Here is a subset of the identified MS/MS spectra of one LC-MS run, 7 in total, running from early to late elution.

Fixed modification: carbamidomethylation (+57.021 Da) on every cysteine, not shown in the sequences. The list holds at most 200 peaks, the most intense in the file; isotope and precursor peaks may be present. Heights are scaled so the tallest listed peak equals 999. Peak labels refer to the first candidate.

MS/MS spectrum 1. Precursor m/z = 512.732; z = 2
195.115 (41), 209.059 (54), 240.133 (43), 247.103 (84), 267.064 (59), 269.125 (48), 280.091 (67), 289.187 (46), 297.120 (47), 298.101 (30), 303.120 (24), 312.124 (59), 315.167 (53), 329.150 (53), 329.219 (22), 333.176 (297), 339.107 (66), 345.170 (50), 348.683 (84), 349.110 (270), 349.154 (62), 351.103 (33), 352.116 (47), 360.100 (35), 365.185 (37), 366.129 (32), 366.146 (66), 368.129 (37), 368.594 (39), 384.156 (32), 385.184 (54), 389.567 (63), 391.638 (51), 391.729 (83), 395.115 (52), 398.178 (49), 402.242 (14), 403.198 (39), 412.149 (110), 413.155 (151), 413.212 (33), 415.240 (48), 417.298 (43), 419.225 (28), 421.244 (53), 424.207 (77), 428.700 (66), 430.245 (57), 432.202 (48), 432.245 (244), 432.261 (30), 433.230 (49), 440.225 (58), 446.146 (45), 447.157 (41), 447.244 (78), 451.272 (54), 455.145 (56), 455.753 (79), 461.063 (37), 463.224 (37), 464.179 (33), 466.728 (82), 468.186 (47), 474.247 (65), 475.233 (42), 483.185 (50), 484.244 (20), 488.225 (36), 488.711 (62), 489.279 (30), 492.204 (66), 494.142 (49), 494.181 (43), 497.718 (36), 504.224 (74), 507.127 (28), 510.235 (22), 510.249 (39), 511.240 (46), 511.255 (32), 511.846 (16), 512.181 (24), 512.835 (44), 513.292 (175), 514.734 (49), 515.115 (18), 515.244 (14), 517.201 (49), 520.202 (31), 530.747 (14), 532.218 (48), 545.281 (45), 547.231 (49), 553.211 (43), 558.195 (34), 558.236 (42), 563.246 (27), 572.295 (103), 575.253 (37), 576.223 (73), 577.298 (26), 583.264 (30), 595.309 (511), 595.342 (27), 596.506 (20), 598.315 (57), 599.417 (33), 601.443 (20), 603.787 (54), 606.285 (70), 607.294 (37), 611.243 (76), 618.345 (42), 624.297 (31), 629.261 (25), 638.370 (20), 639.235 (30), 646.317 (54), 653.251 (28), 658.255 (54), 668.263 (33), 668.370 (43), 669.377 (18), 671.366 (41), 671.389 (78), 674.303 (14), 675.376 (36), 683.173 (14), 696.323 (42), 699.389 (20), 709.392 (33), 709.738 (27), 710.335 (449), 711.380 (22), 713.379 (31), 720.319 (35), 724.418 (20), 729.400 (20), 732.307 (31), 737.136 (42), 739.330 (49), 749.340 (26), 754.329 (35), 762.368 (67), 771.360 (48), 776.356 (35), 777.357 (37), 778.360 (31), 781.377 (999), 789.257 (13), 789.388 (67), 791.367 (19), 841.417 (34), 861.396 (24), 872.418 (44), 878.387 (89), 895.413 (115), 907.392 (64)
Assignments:
| m/z | ion |
|---|---|
| 333.18 | y3 |
| 432.25 | y4 |
| 595.31 | y5 |
| 710.34 | y6 |
| 781.38 | y7 |
| 895.41 | y8 |
| 315.17 | y3-H2O |
| 577.30 | y5-H2O |
| 878.39 | y8-NH3 |
| 297.12 | b3-H2O |
| 298.10 | b3-NH3 |
| 412.15 | b4-H2O |
| 504.22 | precursor-NH3^2 |
| 464.18 | internal NADY |
ID: ENADYVGEK (0.99)
Theoretical neutral mass: 1023.4509 Da; Protein's organism: Brucella abortus

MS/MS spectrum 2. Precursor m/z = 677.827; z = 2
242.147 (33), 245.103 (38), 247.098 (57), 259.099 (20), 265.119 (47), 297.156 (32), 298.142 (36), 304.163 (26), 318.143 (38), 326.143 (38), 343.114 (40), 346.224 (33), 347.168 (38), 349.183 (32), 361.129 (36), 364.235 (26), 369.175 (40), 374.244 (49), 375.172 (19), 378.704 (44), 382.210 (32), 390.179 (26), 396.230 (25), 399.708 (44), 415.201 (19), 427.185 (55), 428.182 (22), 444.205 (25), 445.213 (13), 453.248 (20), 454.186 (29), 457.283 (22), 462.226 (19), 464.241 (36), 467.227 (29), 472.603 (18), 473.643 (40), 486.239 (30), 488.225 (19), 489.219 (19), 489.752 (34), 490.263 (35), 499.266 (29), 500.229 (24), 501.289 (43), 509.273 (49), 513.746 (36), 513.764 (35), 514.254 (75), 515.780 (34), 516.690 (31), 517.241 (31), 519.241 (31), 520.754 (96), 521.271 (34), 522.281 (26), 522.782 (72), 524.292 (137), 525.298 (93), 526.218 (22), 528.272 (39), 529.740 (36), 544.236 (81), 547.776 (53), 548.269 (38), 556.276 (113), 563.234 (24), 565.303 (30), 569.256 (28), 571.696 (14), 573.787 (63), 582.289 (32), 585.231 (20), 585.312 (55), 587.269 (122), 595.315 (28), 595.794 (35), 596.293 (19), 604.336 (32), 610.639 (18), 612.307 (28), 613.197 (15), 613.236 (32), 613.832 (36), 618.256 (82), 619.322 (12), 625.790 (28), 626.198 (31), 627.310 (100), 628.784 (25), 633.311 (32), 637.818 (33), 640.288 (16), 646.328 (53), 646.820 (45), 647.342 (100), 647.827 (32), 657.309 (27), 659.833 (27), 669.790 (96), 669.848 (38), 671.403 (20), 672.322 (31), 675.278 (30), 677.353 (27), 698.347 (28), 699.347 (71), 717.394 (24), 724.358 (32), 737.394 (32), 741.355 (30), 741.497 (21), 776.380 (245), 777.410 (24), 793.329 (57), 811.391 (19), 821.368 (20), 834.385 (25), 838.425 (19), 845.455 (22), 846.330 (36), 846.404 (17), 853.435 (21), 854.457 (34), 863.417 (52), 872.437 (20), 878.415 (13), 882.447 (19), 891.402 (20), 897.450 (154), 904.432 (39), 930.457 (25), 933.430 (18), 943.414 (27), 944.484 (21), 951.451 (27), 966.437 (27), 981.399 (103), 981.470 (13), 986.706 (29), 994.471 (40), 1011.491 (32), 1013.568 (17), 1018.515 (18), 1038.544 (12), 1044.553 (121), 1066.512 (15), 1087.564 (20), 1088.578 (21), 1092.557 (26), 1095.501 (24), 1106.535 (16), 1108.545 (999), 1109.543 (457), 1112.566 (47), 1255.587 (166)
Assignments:
| m/z | ion |
|---|---|
| 374.24 | y4 |
| 521.27 | y5 |
| 897.45 | y8 |
| 1011.49 | y9 |
| 1108.55 | y10 |
| 1255.59 | y11 |
| 834.39 | b7 |
| 981.40 | b8 |
| 994.47 | y9-NH3 |
| 1044.55 | y10-CH4SO |
| 375.17 | internal M[+15.9949]GVA |
| 1109.54 | y10 M+1 |
ID: VM[+15.9949]PNYNVM[+15.9949]GVAK (0.99)
Theoretical neutral mass: 1353.6421 Da; Protein's organism: Brucella abortus

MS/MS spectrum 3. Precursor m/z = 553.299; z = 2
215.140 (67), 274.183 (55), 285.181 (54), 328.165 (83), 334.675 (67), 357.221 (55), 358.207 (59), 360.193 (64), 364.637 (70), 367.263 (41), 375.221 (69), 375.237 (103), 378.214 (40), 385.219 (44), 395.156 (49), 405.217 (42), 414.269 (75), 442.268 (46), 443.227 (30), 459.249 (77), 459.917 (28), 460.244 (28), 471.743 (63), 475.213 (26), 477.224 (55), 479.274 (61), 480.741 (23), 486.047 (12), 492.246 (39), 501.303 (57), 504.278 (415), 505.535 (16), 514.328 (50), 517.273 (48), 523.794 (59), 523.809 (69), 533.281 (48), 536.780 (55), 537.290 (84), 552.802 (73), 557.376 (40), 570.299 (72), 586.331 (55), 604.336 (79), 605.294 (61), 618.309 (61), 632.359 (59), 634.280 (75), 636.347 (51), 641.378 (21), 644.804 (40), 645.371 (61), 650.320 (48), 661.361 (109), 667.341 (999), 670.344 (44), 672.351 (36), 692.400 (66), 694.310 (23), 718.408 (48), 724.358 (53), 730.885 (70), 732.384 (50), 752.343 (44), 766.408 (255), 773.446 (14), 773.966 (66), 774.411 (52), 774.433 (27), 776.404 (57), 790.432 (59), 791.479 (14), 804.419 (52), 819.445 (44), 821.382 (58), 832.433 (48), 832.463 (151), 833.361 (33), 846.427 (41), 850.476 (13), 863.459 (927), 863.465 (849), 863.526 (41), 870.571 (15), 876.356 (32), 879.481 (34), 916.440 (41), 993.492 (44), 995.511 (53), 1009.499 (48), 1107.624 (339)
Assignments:
| m/z | ion |
|---|---|
| 274.18 | y2 |
| 375.24 | y3 |
| 504.28 | y4 |
| 667.34 | y5 |
| 766.41 | y6 |
| 863.47 | y7 |
| 357.22 | y3-H2O |
| 358.21 | y3-NH3 |
| 650.32 | y5-NH3 |
| 846.43 | y7-NH3 |
| 215.14 | a2 |
| 360.19 | internal PVY |
ID: LEPVYETVR (0.99)
Theoretical neutral mass: 1104.5815 Da; Protein's organism: Brucella abortus

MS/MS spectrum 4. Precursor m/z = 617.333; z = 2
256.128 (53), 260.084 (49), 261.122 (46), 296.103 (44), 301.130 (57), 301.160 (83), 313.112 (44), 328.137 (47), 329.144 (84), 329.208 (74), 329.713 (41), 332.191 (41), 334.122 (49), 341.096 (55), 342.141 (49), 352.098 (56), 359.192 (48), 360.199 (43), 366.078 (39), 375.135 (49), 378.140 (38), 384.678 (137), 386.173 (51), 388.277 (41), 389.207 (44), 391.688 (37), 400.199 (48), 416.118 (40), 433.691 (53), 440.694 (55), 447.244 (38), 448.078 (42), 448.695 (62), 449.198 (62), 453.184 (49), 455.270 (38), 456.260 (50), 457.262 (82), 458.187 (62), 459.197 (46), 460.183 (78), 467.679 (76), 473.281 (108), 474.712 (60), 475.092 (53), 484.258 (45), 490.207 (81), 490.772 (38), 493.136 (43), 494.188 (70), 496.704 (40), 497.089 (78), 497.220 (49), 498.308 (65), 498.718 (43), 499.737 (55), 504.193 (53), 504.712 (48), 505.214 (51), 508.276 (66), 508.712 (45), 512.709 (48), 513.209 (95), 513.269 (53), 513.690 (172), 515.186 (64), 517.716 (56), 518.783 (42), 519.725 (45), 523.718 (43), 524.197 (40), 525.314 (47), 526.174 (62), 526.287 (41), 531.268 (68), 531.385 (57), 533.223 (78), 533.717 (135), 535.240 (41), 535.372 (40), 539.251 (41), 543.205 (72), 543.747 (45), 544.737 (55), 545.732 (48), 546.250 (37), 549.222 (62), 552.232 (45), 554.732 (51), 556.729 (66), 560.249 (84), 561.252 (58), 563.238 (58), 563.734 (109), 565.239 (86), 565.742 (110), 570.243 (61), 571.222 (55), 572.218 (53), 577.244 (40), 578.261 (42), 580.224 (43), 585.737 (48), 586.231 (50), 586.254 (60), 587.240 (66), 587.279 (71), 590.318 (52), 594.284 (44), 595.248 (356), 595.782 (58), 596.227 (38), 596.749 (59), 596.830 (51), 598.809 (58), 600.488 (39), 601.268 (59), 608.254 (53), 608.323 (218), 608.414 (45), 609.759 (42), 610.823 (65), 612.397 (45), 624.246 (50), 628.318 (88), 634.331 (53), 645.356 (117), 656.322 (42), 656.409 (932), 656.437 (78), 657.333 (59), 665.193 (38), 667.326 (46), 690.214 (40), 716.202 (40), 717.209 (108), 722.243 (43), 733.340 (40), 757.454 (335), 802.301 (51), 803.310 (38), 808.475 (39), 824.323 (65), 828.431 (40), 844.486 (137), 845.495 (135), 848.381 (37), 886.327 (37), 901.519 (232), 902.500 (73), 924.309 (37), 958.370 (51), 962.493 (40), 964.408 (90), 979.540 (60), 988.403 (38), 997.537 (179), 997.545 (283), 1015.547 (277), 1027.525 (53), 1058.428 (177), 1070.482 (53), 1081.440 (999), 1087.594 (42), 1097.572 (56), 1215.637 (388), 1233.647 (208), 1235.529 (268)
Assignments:
| m/z | ion |
|---|---|
| 656.41 | y6 |
| 757.45 | y7 |
| 844.49 | y8 |
| 901.52 | y9 |
| 1015.55 | y10 |
| 508.28 | y10^2 |
| 578.26 | b6 |
| 997.55 | y10-H2O |
| 459.20 | b5-H2O |
| 460.18 | b5-NH3 |
| 560.25 | b6-H2O |
| 608.32 | precursor-H2O^2 |
| 1233.65 | precursor |
| 561.25 | b6-H2O M+1 |
| 845.50 | y8 M+1 |
ID: FANGSTPTAVLR (0.90)
Theoretical neutral mass: 1232.6513 Da; Protein's organism: Brucella abortus

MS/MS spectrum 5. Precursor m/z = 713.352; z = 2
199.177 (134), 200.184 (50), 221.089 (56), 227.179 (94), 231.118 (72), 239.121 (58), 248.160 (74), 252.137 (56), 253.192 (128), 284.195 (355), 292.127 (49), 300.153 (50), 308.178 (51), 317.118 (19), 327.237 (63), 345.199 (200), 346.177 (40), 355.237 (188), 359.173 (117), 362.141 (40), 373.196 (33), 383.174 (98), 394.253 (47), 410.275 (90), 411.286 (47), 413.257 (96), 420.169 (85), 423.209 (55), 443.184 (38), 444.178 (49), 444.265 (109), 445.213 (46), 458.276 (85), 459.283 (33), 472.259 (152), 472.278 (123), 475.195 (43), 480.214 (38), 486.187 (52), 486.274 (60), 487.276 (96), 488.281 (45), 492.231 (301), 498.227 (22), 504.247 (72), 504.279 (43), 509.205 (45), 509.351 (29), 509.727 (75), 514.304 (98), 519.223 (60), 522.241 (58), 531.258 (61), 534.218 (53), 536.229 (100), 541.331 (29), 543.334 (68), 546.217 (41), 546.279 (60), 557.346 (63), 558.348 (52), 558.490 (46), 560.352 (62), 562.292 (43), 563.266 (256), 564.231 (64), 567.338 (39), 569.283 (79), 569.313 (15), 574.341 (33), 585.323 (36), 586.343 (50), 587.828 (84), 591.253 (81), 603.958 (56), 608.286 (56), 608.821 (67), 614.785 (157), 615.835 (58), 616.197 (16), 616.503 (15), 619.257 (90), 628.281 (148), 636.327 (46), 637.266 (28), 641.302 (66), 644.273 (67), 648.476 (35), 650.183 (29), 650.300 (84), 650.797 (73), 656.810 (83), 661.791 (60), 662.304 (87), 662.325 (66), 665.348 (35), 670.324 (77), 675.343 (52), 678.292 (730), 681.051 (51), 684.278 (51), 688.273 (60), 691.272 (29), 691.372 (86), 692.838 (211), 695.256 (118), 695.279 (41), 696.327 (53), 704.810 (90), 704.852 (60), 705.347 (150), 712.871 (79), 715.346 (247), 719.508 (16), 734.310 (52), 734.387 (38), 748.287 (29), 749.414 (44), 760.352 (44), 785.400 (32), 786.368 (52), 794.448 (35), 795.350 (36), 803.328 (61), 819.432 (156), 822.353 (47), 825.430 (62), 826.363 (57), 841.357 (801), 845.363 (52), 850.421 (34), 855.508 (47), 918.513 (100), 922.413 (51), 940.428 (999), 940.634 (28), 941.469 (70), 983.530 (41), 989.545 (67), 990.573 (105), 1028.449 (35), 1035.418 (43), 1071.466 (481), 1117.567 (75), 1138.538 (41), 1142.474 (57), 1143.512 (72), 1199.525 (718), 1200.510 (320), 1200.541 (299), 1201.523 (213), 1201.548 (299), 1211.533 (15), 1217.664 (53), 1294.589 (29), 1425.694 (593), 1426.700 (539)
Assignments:
| m/z | ion |
|---|---|
| 248.16 | y2 |
| 492.23 | y4 |
| 563.27 | y5 |
| 678.29 | y6 |
| 841.36 | y7 |
| 940.43 | y8 |
| 1071.47 | y9 |
| 536.23 | y9^2 |
| 1199.53 | y11 |
| 656.81 | y12^2 |
| 227.18 | b2 |
| 284.20 | b3 |
| 355.24 | b4 |
| 486.27 | b5 |
| 475.20 | y4-NH3 |
| 922.41 | y8-H2O |
| 591.25 | y11-H2O^2 |
| 1294.59 | y12-H2O |
| 567.34 | b6-H2O |
| 199.18 | a2 |
| 327.24 | a4 |
| 458.28 | a5 |
| 1425.69 | precursor |
| 231.12 | internal MV |
| 359.17 | internal GAMV |
| 509.21 | internal MVYD |
| 459.28 | a5 M+1 |
| 1426.70 | precursor M+1 |
ID: LIGAMVYDADETK (0.99)
Theoretical neutral mass: 1424.6857 Da; Protein's organism: Brucella abortus

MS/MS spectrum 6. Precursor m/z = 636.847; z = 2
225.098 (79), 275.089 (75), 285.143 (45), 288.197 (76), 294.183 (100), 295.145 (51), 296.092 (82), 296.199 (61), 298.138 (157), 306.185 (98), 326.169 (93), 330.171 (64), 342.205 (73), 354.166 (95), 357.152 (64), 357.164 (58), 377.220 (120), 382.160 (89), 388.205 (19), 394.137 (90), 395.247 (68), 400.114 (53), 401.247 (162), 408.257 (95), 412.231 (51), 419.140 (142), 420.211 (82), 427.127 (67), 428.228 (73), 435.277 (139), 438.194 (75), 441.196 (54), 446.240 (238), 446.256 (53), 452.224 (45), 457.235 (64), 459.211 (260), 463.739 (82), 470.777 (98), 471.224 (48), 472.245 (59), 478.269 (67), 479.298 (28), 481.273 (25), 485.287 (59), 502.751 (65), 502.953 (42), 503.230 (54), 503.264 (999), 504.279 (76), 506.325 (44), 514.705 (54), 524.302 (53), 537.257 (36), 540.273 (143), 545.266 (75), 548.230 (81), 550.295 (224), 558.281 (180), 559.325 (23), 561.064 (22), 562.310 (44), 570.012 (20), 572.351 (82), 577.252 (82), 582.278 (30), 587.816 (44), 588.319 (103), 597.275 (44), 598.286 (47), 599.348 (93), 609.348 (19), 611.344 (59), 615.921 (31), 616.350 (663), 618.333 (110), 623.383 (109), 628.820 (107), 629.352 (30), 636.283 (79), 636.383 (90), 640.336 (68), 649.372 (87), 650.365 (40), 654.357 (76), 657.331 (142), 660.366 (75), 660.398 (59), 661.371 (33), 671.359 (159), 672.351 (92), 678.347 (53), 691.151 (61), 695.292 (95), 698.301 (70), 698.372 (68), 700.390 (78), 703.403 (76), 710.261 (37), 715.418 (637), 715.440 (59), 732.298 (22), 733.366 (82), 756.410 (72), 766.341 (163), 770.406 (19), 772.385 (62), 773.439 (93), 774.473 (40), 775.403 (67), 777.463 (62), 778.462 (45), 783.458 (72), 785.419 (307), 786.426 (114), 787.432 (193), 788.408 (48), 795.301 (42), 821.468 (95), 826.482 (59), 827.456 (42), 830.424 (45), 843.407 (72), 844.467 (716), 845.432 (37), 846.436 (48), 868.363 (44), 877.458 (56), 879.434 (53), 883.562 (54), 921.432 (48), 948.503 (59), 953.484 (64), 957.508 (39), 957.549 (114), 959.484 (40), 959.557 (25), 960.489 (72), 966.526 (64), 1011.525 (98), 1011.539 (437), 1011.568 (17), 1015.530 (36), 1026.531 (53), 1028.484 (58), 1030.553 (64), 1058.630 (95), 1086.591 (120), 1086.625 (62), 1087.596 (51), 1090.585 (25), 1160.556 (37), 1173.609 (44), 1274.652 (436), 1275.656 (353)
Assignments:
| m/z | ion |
|---|---|
| 446.24 | y4 |
| 503.26 | y5 |
| 616.35 | y6 |
| 715.42 | y7 |
| 844.47 | y8 |
| 957.55 | y9 |
| 1086.59 | y10 |
| 1173.61 | y11 |
| 558.28 | b5 |
| 827.46 | b8 |
| 298.14 | b3-H2O |
| 540.27 | b5-H2O |
| 342.21 | internal LEV |
| 459.21 | internal SELE |
| 1087.60 | y10 M+1 |
ID: VSELEVLGPAMK (0.99)
Theoretical neutral mass: 1271.6795 Da; Protein's organism: Brucella abortus

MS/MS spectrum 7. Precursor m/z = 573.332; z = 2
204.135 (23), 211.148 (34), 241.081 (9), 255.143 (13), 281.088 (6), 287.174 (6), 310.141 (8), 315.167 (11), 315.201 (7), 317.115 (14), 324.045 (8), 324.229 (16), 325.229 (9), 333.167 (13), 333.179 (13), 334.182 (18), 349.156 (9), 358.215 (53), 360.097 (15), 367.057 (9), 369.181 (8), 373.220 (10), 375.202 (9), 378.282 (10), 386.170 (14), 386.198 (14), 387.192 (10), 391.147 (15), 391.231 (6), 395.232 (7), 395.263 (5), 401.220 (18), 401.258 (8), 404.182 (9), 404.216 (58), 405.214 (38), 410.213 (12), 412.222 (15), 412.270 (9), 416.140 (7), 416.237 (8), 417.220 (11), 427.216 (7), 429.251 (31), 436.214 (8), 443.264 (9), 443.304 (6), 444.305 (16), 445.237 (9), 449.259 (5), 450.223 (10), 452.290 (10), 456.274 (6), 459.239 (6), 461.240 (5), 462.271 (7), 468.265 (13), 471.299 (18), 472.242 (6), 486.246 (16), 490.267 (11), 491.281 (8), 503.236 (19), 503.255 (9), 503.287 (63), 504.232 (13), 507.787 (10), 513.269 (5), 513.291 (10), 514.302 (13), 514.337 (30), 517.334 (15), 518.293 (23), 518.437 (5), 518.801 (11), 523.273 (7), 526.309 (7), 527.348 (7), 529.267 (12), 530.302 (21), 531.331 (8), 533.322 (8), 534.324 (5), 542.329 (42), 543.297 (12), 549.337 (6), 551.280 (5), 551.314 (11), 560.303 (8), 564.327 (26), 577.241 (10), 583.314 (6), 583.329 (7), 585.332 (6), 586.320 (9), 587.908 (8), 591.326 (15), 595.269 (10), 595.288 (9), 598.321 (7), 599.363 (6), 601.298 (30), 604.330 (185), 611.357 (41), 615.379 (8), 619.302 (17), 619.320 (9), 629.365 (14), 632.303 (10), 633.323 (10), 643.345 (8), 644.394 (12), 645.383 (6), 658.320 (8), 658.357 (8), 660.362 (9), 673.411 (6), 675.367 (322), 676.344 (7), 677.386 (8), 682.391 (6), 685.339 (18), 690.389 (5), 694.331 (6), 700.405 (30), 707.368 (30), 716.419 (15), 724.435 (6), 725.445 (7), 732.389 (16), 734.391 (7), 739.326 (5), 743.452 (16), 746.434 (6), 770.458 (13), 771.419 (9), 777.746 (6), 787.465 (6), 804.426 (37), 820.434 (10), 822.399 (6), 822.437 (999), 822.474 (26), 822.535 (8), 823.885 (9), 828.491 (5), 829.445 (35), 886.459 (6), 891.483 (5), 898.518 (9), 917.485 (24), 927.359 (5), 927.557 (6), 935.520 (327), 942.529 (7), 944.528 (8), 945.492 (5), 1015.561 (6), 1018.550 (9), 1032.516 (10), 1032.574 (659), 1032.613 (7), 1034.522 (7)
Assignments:
| m/z | ion |
|---|---|
| 204.14 | y2 |
| 333.18 | y3 |
| 404.22 | y4 |
| 503.29 | y5 |
| 604.33 | y6 |
| 675.37 | y7 |
| 822.44 | y8 |
| 935.52 | y9 |
| 468.27 | y9^2 |
| 1032.57 | y10 |
| 211.15 | b2 |
| 324.23 | b3 |
| 471.30 | b4 |
| 542.33 | b5 |
| 942.53 | b9 |
| 315.17 | y3-H2O |
| 386.20 | y4-H2O |
| 387.19 | y4-NH3 |
| 586.32 | y6-H2O |
| 804.43 | y8-H2O |
| 1015.56 | y10-NH3 |
| 507.79 | y10-H2O^2 |
| 724.44 | b7-H2O |
| 443.30 | a4 |
| 514.34 | a5 |
| 564.33 | precursor-H2O^2 |
| 358.22 | internal PIF |
| 429.25 | internal PIFA |
| 530.30 | internal PIFAT |
| 629.37 | internal PIFATV |
ID: LPIFATVAEGK (0.99)
Theoretical neutral mass: 1144.6492 Da; Protein's organism: Brucella abortus

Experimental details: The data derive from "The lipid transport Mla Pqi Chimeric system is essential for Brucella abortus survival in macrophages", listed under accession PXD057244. Biological source: Brucella abortus. Cells lysed with DDM buffer and sonicated; avidin blocking; MpcA-StrepTag affinity purification on MagStrep XT beads; FASP tryptic digestion; LC-MS/MS on a timsTOF Pro. Experimental condition: material: cell lysate; extract: Strep-tag affinity pull-down of MpcA (MagStrep XT beads). Digestion was done with trypsin. The experiment used timsTOF Pro as its mass spectrometer.